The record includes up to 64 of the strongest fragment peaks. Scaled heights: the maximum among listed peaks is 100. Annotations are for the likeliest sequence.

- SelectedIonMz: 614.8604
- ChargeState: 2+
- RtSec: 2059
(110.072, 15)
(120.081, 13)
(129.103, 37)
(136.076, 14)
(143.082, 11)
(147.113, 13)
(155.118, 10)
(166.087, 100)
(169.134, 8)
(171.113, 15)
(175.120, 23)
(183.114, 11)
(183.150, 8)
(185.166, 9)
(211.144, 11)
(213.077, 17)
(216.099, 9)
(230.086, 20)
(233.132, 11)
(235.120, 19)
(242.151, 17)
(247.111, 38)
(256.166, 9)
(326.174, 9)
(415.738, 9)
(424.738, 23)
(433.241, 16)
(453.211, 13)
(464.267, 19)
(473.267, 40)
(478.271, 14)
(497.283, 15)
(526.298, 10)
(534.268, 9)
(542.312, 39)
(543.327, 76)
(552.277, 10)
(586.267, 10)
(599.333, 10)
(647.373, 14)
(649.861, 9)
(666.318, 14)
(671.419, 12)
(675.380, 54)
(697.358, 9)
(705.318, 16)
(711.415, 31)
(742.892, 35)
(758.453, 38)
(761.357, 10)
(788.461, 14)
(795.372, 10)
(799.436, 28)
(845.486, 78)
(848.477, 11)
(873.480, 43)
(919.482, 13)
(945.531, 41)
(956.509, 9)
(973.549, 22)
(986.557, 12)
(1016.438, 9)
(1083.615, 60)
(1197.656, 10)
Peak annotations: 175.120: y1+; 675.380: y6+; 788.461: y7+; 845.486: y8+; 973.549: y9+; 143.082: b2+; 256.166: b3+; 478.271: y9-H2O++
Interpretation: AALQGISQSVVR
Estimated confidence: highly likely, 90%
Alternatives: none close
PTMs: none
Molecular formula: C52H93N17O17
Calculated monoisotopic mass: 1227.6935 Da
Share of listed intensity explained: 17%
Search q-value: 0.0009
Taxon: Danio rerio
Termini: one end was not made by the enzyme

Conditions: Biological source: Danio rerio. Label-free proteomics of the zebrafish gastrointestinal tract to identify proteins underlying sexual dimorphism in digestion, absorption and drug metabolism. Digestion protease: trypsin. Tandem mass spectra were obtained on Q Exactive HF by means of HCD fragmentation.